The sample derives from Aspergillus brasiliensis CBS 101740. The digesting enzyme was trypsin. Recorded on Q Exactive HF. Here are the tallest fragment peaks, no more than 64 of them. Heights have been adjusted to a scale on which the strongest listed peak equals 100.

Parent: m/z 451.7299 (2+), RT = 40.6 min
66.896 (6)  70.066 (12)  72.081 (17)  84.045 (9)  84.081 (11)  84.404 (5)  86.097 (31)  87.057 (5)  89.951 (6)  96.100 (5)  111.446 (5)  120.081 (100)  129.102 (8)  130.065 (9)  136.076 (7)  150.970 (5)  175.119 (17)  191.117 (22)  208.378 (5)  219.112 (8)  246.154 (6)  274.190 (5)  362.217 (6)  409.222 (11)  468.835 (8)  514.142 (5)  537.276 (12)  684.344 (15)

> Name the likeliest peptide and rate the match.
FAFQYAR
Confidence: 99%

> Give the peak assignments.
175.119 -> y1+ +R; 246.154 -> y2+ +A; 409.222 -> y3+ +Y; 537.276 -> y4+ +Q; 684.344 -> y5+ +F; 219.112 -> b2+ +FA; 191.117 -> a2+; 84.045 -> imm Q-NH3; 120.081 -> imm F; 136.076 -> imm Y

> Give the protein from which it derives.
Isocitrate dehydrogenase [NAD] subunit 2, mitochondrial (ASPBRDRAFT_511333, A0A1L9UPW0), residues 204 to 210.